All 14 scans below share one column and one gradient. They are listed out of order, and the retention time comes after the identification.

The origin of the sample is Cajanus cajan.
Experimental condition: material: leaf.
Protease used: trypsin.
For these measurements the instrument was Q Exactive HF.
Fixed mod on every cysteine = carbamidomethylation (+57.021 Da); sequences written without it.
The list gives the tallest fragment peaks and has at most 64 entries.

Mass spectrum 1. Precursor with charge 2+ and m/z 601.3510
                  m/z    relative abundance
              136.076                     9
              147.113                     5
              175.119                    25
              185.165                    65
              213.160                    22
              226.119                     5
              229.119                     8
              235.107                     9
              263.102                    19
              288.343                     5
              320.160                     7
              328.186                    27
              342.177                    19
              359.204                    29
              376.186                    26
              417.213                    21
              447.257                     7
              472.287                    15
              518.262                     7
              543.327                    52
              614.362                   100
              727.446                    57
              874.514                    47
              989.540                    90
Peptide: VIDFLAALPSR (confident)
Peak assignments:
175.119	y1
359.204	y3
472.287	y4
543.327	y5
614.362	y6
727.446	y7
874.514	y8
989.540	y9
213.160	b2
328.186	b3
342.177	y3-NH3
185.165	a2
229.119	int ID
235.107	int DF-CO
263.102	int DF
376.186	int IDF
RT (min): 97.0

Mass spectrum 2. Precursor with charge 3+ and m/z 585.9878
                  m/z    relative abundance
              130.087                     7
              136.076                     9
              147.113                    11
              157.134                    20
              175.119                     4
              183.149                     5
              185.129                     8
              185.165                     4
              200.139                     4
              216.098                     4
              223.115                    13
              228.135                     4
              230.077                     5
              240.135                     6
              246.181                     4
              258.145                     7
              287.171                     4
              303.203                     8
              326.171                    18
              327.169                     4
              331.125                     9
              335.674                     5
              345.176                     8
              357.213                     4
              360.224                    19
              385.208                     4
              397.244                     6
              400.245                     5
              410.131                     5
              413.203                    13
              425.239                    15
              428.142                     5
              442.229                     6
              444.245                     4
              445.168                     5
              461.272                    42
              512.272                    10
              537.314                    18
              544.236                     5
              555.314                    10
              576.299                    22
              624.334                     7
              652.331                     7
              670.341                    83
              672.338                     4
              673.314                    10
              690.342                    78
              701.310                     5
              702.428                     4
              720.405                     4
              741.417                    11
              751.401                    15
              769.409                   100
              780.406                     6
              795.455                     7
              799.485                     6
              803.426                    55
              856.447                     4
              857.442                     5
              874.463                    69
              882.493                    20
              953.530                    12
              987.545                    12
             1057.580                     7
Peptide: KESPLDVIAINDTGGVK (confident)
Peak assignments:
147.113	y1
246.181	y2
303.203	y3
360.224	y4
461.272	y5
576.299	y6
690.342	y7
803.426	y8
874.463	y9
987.545	y10
258.145	b2
345.176	b3
442.229	b4
555.314	b5
670.341	b6
335.674	b6^2+
769.409	b7
385.208	b7^2+
882.493	b8
953.530	b9
130.087	y1-NH3
444.245	y5-NH3
673.314	y7-NH3
856.447	y9-H2O
857.442	y9-NH3
240.135	b2-H2O
327.169	b3-H2O
652.331	b6-H2O
751.401	b7-H2O
741.417	a7
157.134	int IA-CO
185.129	int IA
200.139	int IN-CO
216.098	int TGG
228.135	int IN
230.077	int ND
326.171	int PLD
331.125	int NDT
413.203	int SPLD
425.239	int PLDV
RT (min): 72.7

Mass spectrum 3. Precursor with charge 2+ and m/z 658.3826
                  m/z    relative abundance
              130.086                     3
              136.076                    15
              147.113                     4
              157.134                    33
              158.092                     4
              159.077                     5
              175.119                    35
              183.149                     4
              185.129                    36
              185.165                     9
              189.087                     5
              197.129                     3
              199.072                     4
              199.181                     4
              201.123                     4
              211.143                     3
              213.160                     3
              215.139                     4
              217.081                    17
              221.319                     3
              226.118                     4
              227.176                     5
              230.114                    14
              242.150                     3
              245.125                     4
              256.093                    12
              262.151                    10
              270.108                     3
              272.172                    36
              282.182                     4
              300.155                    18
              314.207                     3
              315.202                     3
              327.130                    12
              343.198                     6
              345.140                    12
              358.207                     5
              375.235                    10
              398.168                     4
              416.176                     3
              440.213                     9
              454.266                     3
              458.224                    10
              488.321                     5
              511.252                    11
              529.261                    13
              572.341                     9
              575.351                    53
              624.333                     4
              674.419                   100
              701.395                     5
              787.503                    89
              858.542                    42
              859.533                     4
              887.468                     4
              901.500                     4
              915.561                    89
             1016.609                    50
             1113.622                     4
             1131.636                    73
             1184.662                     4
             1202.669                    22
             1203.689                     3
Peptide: LADTGAIVSLLSR (confident)
Peak assignments:
175.119	y1
262.151	y2
375.235	y3
488.321	y4
575.351	y5
674.419	y6
787.503	y7
858.542	y8
915.561	y9
1016.609	y10
1131.636	y11
1202.669	y12
185.129	b2
300.155	b3
458.224	b5
529.261	b6
158.092	y1-NH3
245.125	y2-NH3
358.207	y3-NH3
1113.622	y11-H2O
1184.662	y12-H2O
440.213	b5-H2O
511.252	b6-H2O
624.333	b7-H2O
157.134	a2
159.077	int TG
185.165	int IV-CO
189.087	int DT-CO
199.072	int DT-H2O
199.181	int LL-CO
201.123	int SL
213.160	int IV
217.081	int DT
227.176	int LL
230.114	int TGA
242.150	int GAI
314.207	int SLL
343.198	int TGAI
345.140	int ADTG
RT (min): 92.4

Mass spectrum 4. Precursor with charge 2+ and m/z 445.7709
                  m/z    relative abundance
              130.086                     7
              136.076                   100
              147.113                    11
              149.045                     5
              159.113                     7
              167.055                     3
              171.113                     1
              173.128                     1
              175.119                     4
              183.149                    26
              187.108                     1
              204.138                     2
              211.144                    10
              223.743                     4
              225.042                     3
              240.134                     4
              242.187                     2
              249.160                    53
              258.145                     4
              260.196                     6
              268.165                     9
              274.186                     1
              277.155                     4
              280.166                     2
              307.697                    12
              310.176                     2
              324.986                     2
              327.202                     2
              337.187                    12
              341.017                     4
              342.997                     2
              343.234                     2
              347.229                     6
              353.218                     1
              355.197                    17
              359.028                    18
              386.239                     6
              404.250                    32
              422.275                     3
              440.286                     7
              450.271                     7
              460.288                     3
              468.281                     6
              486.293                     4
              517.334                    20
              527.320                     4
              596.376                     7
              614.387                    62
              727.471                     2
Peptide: YLPIGSLK (confident)
Peak assignments:
147.113	y1
260.196	y2
347.229	y3
404.250	y4
517.334	y5
614.387	y6
307.697	y6^2+
727.471	y7
277.155	b2
130.086	y1-NH3
242.187	y2-H2O
386.239	y4-H2O
596.376	y6-H2O
249.160	a2
171.113	int IG
183.149	int LP-CO
211.144	int LP
240.134	int IGS-H2O
258.145	int IGS
268.165	int PIG
355.197	int PIGS
468.281	int PIGSL
136.076	imm(Y)
RT (min): 64.7

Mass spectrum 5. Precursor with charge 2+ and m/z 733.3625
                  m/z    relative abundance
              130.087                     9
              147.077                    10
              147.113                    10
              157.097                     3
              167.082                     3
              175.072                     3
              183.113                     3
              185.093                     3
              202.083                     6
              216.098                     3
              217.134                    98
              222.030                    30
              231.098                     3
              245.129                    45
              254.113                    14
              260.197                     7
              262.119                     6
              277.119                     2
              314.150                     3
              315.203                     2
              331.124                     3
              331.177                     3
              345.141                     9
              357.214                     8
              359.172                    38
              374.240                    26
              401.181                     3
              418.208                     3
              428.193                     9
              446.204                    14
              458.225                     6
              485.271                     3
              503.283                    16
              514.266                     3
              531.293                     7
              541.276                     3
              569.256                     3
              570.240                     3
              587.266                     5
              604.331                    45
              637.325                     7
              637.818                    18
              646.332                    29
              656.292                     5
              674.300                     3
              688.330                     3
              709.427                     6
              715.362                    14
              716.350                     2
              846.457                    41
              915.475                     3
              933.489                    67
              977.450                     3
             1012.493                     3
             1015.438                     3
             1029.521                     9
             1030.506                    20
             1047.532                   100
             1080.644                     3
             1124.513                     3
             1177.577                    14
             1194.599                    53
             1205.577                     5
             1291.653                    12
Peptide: SSPFNSLETENLK (confident)
Peak assignments:
147.113	y1
260.197	y2
374.240	y3
503.283	y4
604.331	y5
846.457	y7
933.489	y8
1047.532	y9
1194.599	y10
1291.653	y11
646.332	y11^2+
175.072	b2
130.087	y1-NH3
357.214	y3-NH3
485.271	y4-H2O
715.362	y6-H2O
716.350	y6-NH3
915.475	y8-H2O
1029.521	y9-H2O
1030.506	y9-NH3
1177.577	y10-NH3
637.325	y11-H2O^2+
637.818	y11-NH3^2+
254.113	b3-H2O
401.181	b4-H2O
147.077	a2
157.097	int SP-CO
167.082	int SP-H2O
185.093	int SP
202.083	int NS
217.134	int PF-CO
231.098	int ET
245.129	int PF
262.119	int FN
345.141	int TEN
359.172	int PFN
446.204	int SPFN
458.225	int TENL
688.330	int PFNSLE
RT (min): 66.3

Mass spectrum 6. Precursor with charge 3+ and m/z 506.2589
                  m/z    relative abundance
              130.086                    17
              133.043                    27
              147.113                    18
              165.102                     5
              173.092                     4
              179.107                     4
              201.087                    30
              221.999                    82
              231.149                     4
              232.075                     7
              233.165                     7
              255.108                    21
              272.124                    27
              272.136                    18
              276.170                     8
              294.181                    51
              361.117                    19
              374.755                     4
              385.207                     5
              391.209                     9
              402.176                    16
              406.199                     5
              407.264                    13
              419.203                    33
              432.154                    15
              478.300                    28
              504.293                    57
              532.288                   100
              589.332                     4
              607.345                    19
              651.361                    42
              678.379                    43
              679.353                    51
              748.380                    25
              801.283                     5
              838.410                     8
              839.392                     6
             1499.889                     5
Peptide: DRFLFCAEALFK (confident)
Peak assignments:
147.113	y1
294.181	y2
407.264	y3
478.300	y4
607.345	y5
678.379	y6
838.410	y7
272.136	b2
419.203	b3
532.288	b4
679.353	b5
839.392	b6
130.086	y1-NH3
276.170	y2-H2O
589.332	y5-H2O
255.108	b2-NH3
402.176	b3-NH3
391.209	a3
504.293	a4
651.361	a5
173.092	int AE-CO
201.087	int AE
232.075	int CA
272.124	int AEA
361.117	int CAE
385.207	int AEAL
432.154	int CAEA
133.043	imm(C(cam))
RT (min): 98.3

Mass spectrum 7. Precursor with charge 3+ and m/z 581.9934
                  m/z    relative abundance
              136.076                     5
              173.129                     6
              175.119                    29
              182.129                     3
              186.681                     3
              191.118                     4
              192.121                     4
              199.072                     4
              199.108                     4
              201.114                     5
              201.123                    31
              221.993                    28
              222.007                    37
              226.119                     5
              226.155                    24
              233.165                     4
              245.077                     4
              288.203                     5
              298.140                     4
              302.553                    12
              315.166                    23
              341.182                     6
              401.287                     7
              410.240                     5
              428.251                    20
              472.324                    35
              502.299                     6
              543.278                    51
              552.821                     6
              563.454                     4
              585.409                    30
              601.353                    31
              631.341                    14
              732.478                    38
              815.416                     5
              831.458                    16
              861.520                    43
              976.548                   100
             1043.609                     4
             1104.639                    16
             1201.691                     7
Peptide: DLKADPKDEFLALLR (confident)
Peak assignments:
175.119	y1
288.203	y2
401.287	y3
472.324	y4
585.409	y5
732.478	y6
861.520	y7
976.548	y8
1104.639	y9
552.821	y9^2+
1201.691	y10
601.353	y10^2+
428.251	b4
543.278	b5
410.240	b4-H2O
201.123	a2
226.155	int PK
245.077	int DE
315.166	int KAD
341.182	int DPK
RT (min): 94.5

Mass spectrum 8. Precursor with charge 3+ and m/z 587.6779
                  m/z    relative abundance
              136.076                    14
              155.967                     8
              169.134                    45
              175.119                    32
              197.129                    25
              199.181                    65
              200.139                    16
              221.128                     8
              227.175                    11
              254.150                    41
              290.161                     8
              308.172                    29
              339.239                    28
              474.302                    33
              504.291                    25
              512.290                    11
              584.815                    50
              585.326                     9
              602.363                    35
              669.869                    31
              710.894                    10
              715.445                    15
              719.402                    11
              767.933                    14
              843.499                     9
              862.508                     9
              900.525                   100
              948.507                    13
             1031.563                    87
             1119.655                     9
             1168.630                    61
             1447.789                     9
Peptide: ILPVGIHMGQLQSVLR (confident)
Peak assignments:
175.119	y1
474.302	y4
602.363	y5
715.445	y6
843.499	y7
900.525	y8
1031.563	y9
1168.630	y10
584.815	y10^2+
669.869	y12^2+
719.402	y13^2+
767.933	y14^2+
512.290	y14^3+
227.175	b2
710.894	y13-NH3^2+
199.181	a2
169.134	int PV-CO
197.129	int PV
254.150	int PVG
308.172	int GIH
504.291	int PVGIH
RT (min): 90.8

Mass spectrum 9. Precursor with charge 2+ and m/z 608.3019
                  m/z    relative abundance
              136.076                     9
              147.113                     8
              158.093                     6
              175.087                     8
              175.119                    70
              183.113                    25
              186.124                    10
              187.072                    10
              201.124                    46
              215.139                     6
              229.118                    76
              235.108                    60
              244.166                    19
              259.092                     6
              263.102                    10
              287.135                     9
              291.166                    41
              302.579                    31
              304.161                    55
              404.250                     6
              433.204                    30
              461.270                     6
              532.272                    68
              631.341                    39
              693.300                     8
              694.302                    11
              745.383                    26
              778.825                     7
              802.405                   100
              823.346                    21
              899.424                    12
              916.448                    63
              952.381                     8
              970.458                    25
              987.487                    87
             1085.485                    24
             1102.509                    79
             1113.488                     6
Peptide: IDANGNVVEER (confident)
Peak assignments:
175.119	y1
304.161	y2
433.204	y3
532.272	y4
631.341	y5
745.383	y6
802.405	y7
916.448	y8
987.487	y9
1102.509	y10
229.118	b2
158.093	y1-NH3
287.135	y2-NH3
899.424	y8-NH3
970.458	y9-NH3
1085.485	y10-NH3
201.124	a2
187.072	int DA
259.092	int EE
RT (min): 36.1

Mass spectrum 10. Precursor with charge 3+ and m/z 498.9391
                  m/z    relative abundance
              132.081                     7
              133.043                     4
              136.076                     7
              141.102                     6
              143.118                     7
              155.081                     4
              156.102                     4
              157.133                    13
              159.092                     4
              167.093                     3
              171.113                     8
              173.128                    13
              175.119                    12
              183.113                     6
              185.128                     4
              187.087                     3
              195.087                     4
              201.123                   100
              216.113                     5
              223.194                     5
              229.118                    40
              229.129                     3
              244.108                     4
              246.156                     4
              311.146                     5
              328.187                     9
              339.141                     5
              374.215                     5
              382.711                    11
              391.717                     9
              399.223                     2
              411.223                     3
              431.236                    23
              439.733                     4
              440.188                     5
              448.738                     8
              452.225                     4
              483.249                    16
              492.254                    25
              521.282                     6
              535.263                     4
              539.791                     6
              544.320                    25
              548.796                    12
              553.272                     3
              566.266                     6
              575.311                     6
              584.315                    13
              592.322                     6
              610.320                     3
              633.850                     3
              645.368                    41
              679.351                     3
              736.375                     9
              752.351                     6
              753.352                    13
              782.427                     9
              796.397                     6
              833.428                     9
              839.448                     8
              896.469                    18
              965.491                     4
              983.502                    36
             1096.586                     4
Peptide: DLVALSGGHTIGQAR (confident)
Peak assignments:
175.119	y1
246.156	y2
374.215	y3
431.236	y4
544.320	y5
645.368	y6
782.427	y7
391.717	y7^2+
839.448	y8
896.469	y9
448.738	y9^2+
983.502	y10
492.254	y10^2+
1096.586	y11
548.796	y11^2+
584.315	y12^2+
633.850	y13^2+
229.118	b2
328.187	b3
399.223	b4
229.129	y2-NH3
382.711	y7-H2O^2+
411.223	y8-H2O^2+
439.733	y9-H2O^2+
965.491	y10-H2O
483.249	y10-H2O^2+
539.791	y11-H2O^2+
575.311	y12-H2O^2+
201.123	a2
143.118	int VA-CO
157.133	int AL-CO
167.093	int GH-CO
171.113	int VA
185.128	int AL
195.087	int GH
339.141	int SGGH
Probably mixed in: DKAAYIPGINYNR/3 at m/z 498.93, with y3 452.225, y4 566.266, y5 679.351, y6 736.375, y7 833.428
RT (min): 58.2

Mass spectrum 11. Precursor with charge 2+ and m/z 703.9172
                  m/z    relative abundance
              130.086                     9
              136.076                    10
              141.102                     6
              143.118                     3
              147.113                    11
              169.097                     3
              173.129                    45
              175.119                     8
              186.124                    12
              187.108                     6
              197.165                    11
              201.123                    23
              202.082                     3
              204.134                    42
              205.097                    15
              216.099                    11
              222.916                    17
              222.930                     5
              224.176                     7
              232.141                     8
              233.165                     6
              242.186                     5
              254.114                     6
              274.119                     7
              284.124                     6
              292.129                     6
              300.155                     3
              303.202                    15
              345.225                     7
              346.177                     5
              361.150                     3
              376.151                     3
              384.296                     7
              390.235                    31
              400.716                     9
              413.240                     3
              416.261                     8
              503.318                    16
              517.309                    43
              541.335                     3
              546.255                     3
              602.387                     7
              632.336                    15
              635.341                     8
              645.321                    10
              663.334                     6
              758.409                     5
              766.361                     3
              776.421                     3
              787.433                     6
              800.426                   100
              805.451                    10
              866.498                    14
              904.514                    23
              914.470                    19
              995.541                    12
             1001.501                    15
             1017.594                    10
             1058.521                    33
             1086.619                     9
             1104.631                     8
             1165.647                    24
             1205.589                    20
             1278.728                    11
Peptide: KLGLEYTVISVGK (confident)
Peak assignments:
147.113	y1
204.134	y2
303.202	y3
390.235	y4
503.318	y5
602.387	y6
866.498	y8
995.541	y9
1165.647	y11
1278.728	y12
242.186	b2
541.335	b5
805.451	b7
904.514	b8
1017.594	b9
1104.631	b10
130.086	y1-NH3
186.124	y2-H2O
187.108	y2-NH3
224.176	b2-H2O
787.433	b7-H2O
1086.619	b10-H2O
300.155	int GLE
413.240	int LGLE
136.076	imm(Y)
Probably mixed in: SLFGSNPADSALAR/2 at m/z 703.36, with y1 175.119, b2 201.123, y5 517.309, y6 632.336, y8 800.426, y9 914.470, y10 1001.501, y11 1058.521, y12 1205.589
RT (min): 71.1

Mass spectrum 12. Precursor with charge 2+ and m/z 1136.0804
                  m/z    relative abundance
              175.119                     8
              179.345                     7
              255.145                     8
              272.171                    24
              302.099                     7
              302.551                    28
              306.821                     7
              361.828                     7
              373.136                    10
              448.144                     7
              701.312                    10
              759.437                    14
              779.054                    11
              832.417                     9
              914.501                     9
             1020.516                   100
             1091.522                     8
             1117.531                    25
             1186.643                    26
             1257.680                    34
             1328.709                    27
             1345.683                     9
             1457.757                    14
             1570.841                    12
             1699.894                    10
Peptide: ADDAAKELEAAGGVVDLSVGLDR (confident)
Peak assignments:
175.119	y1
759.437	y7
1186.643	y12
1257.680	y13
1328.709	y14
1457.757	y15
1570.841	y16
1699.894	y17
914.501	y18^2+
302.099	b3
373.136	b4
701.312	b7
RT (min): 91.8

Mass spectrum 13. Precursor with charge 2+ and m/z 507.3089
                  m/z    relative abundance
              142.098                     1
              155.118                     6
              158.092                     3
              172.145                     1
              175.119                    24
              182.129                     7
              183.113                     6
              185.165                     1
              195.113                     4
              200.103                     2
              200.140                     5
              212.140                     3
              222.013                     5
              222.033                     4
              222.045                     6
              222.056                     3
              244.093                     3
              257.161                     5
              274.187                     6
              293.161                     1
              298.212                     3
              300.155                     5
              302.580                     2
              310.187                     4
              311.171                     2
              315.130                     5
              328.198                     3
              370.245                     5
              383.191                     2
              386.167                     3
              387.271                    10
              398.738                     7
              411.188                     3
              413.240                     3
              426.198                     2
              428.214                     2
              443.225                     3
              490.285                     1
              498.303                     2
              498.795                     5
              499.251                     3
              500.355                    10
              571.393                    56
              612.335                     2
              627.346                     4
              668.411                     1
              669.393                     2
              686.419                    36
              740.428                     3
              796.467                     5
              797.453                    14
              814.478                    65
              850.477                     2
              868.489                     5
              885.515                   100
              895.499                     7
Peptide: KAQDALLVR (confident)
Peak assignments:
175.119	y1
274.187	y2
387.271	y3
500.355	y4
571.393	y5
686.419	y6
814.478	y7
885.515	y8
200.140	b2
328.198	b3
443.225	b4
627.346	b6
740.428	b7
158.092	y1-NH3
257.161	y2-NH3
370.245	y3-NH3
668.411	y6-H2O
669.393	y6-NH3
796.467	y7-H2O
797.453	y7-NH3
398.738	y7-H2O^2+
868.489	y8-NH3
182.129	b2-H2O
183.113	b2-NH3
310.187	b3-H2O
311.171	b3-NH3
426.198	b4-NH3
172.145	a2
498.303	parent-H2O^2+
498.795	parent-NH3^2+
200.103	int AQ
244.093	int QD
298.212	int ALL
300.155	int DAL
315.130	int AQD
386.167	int AQDA
413.240	int DALL
428.214	int QDAL
RT (min): 38.4

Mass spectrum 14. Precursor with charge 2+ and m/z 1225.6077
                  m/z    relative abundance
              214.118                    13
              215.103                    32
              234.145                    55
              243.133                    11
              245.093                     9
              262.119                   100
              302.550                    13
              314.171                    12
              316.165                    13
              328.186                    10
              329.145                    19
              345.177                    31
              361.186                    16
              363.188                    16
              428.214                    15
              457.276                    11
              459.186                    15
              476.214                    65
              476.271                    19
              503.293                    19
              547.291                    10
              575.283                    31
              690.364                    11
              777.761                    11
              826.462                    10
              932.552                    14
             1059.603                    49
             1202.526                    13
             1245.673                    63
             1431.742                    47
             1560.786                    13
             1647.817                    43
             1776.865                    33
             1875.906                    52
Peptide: FNVDVVESEWGEGAKLDVLESK (confident)
Peak assignments:
234.145	y2
363.188	y3
476.271	y4
690.364	y6
1059.603	y10
1245.673	y12
1431.742	y13
1560.786	y14
1647.817	y15
1776.865	y16
262.119	b2
361.186	b3
476.214	b4
575.283	b5
345.177	y3-H2O
245.093	b2-NH3
459.186	b4-NH3
547.291	a5
214.118	int NV
215.103	int VD
243.133	int LE
314.171	int VDV
328.186	int VVE
329.145	int NVD
428.214	int NVDV
RT (min): 94.9